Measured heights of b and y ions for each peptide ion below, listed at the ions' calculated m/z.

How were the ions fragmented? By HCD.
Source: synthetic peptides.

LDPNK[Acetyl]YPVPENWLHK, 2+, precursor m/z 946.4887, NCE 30
peak 147.113 2 (y(1)); peak 284.172 8 (y(2)); peak 397.256 3 (y(3)); peak 440.214 1 (b(4)); peak 583.335 2 (y(4)); peak 610.320 19 (b(5))
peak 697.378 5 (y(5)); peak 726.885 1 (y(11)^2+); peak 773.383 21 (b(6)); peak 832.433 36 (y(13)^2+); peak 870.436 2 (b(7)); peak 923.473 51 (y(7))
peak 1022.542 5 (y(8)); peak 1119.595 100 (y(9)); peak 1282.658 30 (y(10)); peak 1452.763 4 (y(11))

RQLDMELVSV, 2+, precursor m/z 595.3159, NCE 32
peak 118.086 12 (y(1)); peak 205.118 61 (y(2)); peak 304.187 3 (y(3)); peak 387.184 5 (b(6)^2+); peak 398.251 1 (b(3)); peak 443.726 3 (b(7)^2+)
peak 513.278 16 (b(4)); peak 536.776 3 (b(9)^2+); peak 644.318 11 (b(5)); peak 773.361 89 (b(6)); peak 886.445 100 (b(7)); peak 985.514 49 (b(8))
peak 1072.546 4 (b(9))

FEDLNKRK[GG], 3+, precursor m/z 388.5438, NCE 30
peak 261.156 8 (y(1)); peak 273.180 3 (y(3)^2+); peak 277.118 28 (b(2)); peak 330.201 20 (y(4)^2+); peak 386.743 55 (y(5)^2+); peak 392.145 15 (b(3))
peak 417.257 17 (y(2)); peak 444.257 100 (y(6)^2+); peak 508.778 90 (y(7)^2+); peak 545.352 28 (y(3)); peak 659.395 55 (y(4)); peak 772.479 9 (y(5))

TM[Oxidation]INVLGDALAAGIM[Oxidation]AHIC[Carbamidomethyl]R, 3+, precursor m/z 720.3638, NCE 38
peak 175.119 25 (y(1)); peak 249.090 100 (b(2)); peak 293.150 3 (y(4)^2+); peak 335.150 19 (y(2)); peak 362.174 21 (b(3)); peak 402.186 10 (y(6)^2+)
peak 448.234 26 (y(3)); peak 476.217 14 (b(4)); peak 487.239 8 (y(8)^2+); peak 522.758 11 (y(9)^2+); peak 558.276 9 (y(10)^2+); peak 575.286 15 (b(5))
peak 585.293 25 (y(4)); peak 650.337 2 (y(12)^2+); peak 656.330 31 (y(5)); peak 688.370 4 (b(6)); peak 803.365 16 (y(6)); peak 860.418 4 (b(8))
peak 916.449 4 (y(7)); peak 931.455 4 (b(9)); peak 973.471 31 (y(8)); peak 1044.508 29 (y(9)); peak 1115.545 23 (y(10)); peak 1228.629 8 (y(11))
peak 1299.666 4 (y(12))

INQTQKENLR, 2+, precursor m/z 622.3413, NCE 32
peak 175.119 16 (y(1)); peak 228.134 27 (b(2)); peak 288.203 6 (y(2)); peak 356.193 13 (b(3)); peak 402.246 25 (y(3)); peak 444.749 8 (y(7)^2+)
peak 457.241 6 (b(4)); peak 508.778 22 (y(8)^2+); peak 531.289 40 (y(4)); peak 565.799 100 (y(9)^2+); peak 659.383 46 (y(5)); peak 787.442 45 (y(6))
peak 842.437 4 (b(7)); peak 888.490 79 (y(7)); peak 956.480 3 (b(8)); peak 1016.548 43 (y(8)); peak 1130.591 10 (y(9))

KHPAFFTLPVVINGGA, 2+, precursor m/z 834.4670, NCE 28
peak 204.098 11 (y(3)); peak 266.161 27 (b(2)); peak 318.141 41 (y(4)); peak 431.225 27 (y(5)); peak 471.763 10 (b(8)^2+); peak 520.290 17 (b(9)^2+)
peak 569.824 46 (b(10)^2+); peak 619.358 88 (b(11)^2+); peak 675.900 44 (b(12)^2+); peak 726.414 40 (y(8)); peak 728.388 14 (b(6)); peak 732.922 33 (b(13)^2+)
peak 761.432 16 (b(14)^2+); peak 829.436 14 (b(7)); peak 942.520 97 (b(8)); peak 1138.641 37 (b(10)); peak 1237.709 100 (b(11)); peak 1350.793 29 (b(12))

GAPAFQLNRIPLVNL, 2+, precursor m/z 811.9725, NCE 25
peak 226.119 8 (b(3)); peak 246.145 30 (y(2)); peak 297.156 6 (b(4)); peak 345.213 13 (y(3)); peak 444.224 14 (b(5)); peak 478.259 4 (b(9)^2+)
peak 534.801 7 (b(10)^2+); peak 555.350 88 (y(5)); peak 572.283 9 (b(6)); peak 583.327 10 (b(11)^2+); peak 639.870 21 (b(12)^2+); peak 668.434 10 (y(6))
peak 685.367 7 (b(7)); peak 689.404 23 (b(13)^2+); peak 746.425 18 (b(14)^2+); peak 747.943 33 (y(13)^2+); peak 938.578 17 (y(8)); peak 955.511 22 (b(9))
peak 1051.662 19 (y(9)); peak 1068.595 100 (b(10)); peak 1179.721 16 (y(10)); peak 1278.732 19 (b(12)); peak 1326.789 10 (y(11)); peak 1377.800 25 (b(13))

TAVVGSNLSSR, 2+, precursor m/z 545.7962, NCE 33
peak 173.092 54 (b(2)); peak 175.119 2 (y(1)); peak 262.151 2 (y(2)); peak 272.160 36 (b(3)); peak 349.183 5 (y(3)); peak 371.229 2 (b(4))
peak 410.220 3 (y(8)^2+); peak 462.267 3 (y(4)); peak 576.310 5 (y(5)); peak 663.342 13 (y(6)); peak 720.363 100 (y(7)); peak 819.432 75 (y(8))
peak 918.500 21 (y(9)); peak 989.537 1 (y(10))

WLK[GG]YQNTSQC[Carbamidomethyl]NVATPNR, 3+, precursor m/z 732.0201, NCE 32
peak 175.119 10 (y(1)); peak 289.162 4 (y(2)); peak 300.171 10 (b(2)); peak 386.215 49 (y(3)); peak 487.262 38 (y(4)); peak 542.309 20 (b(3))
peak 558.299 100 (y(5)); peak 568.280 3 (b(8)^2+); peak 632.309 3 (b(9)^2+); peak 657.368 29 (y(6)); peak 705.372 4 (b(4)); peak 771.411 37 (y(7))
peak 833.430 5 (b(5)); peak 931.441 44 (y(8)); peak 1059.500 17 (y(9)); peak 1135.553 3 (b(8)); peak 1146.532 16 (y(10))

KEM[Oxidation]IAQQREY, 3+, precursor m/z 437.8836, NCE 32
peak 182.081 17 (y(1)); peak 203.094 14 (b(3)^2+); peak 258.145 10 (b(2)); peak 295.154 3 (b(5)^2+); peak 405.180 69 (b(3)); peak 467.225 34 (y(3))
peak 518.264 98 (b(4)); peak 565.785 4 (b(9)^2+); peak 589.301 20 (b(5)); peak 595.283 100 (y(4)); peak 723.342 97 (y(5)); peak 794.379 11 (y(6))